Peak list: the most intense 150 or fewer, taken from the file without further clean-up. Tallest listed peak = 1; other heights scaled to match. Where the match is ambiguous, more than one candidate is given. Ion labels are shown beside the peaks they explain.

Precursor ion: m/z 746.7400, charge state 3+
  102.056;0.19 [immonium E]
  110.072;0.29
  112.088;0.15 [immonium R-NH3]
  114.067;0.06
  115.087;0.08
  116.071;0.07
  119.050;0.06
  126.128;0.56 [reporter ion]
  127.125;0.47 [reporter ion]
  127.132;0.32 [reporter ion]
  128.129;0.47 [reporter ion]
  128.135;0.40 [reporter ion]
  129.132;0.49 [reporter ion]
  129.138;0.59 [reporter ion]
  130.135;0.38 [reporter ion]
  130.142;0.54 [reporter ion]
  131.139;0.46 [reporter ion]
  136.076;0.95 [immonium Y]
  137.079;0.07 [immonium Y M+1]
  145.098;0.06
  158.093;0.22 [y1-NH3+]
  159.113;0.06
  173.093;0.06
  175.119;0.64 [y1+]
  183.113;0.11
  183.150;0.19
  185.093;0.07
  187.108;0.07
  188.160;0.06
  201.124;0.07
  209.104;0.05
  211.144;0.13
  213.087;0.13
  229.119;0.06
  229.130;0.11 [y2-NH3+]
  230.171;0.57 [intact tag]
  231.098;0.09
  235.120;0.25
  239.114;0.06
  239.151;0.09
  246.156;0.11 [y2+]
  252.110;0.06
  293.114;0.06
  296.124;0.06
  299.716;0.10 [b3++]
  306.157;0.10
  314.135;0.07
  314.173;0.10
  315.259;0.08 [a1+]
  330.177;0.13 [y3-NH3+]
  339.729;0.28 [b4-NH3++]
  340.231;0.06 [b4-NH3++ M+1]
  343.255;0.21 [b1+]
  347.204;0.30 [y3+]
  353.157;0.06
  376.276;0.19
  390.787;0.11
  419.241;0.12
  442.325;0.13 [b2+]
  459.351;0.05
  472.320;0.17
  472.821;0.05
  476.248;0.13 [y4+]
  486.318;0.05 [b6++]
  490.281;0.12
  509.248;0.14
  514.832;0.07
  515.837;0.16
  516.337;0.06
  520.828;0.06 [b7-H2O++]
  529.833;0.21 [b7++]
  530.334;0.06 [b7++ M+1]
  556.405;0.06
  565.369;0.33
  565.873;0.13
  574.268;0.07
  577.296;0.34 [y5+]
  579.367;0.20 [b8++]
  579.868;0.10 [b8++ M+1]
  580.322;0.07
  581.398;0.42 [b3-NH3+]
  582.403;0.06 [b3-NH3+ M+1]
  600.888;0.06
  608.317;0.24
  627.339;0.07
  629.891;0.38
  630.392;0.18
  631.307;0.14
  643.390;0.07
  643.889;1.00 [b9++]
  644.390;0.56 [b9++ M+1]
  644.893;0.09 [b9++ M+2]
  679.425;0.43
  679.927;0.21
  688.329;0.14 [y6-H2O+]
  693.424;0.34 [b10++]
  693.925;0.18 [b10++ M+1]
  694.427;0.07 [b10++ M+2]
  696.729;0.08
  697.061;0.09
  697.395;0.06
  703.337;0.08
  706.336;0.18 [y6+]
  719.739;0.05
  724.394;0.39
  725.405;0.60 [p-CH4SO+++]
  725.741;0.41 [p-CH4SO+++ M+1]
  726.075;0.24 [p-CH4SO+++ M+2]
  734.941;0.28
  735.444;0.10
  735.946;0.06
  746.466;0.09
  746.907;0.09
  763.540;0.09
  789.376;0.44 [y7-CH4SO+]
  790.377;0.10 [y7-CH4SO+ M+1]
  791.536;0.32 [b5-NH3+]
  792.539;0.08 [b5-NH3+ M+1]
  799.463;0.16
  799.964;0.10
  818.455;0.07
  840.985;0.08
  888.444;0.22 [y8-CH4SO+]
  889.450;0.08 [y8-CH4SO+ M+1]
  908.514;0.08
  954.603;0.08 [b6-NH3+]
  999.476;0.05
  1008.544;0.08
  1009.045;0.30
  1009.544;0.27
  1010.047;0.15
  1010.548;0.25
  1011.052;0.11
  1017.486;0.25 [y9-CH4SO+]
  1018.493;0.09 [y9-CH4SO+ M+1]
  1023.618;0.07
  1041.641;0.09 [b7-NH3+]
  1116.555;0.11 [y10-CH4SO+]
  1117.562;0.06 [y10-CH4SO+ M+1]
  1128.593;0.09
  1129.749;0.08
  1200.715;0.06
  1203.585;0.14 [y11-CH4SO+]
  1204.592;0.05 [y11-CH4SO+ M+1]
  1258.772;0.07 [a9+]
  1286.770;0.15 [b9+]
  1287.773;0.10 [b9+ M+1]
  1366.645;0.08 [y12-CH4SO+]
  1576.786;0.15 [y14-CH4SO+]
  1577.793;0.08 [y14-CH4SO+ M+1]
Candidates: {"(tmt)-LVRPLYSVEVM(ox)ETETAR": "99%"}
Formula: C95[13C]4H165N24[15N]O31S
Calculated monoisotopic mass: 2237.1929 Da
Precursor error: +2.4 ppm
Intensity explained: 64%
Cleavages seen: 14 of 16
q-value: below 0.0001
Protein match: Titin (Ttn, A2ASS6)
Organism: Mus musculus
Precursor neutral mass: 2237.198 Da

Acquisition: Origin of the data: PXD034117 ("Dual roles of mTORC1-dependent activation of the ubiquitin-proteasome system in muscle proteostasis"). The sample originates from Mus musculus. Experimental condition: material: skeletal muscle. Digestion protease: trypsin. The instrument used was Q Exactive HF.